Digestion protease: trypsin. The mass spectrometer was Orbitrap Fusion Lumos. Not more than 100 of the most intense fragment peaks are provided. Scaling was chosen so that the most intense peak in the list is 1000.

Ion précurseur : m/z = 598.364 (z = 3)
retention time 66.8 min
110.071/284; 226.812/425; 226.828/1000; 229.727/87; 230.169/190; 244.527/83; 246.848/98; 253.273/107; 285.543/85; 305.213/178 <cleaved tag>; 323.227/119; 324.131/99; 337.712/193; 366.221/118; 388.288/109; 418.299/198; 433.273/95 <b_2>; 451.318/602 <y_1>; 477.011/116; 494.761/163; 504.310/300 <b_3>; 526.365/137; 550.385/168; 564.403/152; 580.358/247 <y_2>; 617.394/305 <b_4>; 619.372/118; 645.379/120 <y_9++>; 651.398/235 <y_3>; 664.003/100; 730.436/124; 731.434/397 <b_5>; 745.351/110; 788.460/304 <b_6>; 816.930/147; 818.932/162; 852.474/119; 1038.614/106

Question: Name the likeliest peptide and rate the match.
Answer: (+304.21)-GAALNGIQIAEK(+304.21) 99%

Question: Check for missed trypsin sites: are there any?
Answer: It has none.

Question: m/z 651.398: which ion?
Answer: The peak at m/z 651.398 belongs to y_3, i.e. the last 3 residues (AEK), charge 1+.

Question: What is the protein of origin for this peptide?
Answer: Aspartate-semialdehyde dehydrogenase (asd, Q6MQI2), residues 311 to 322.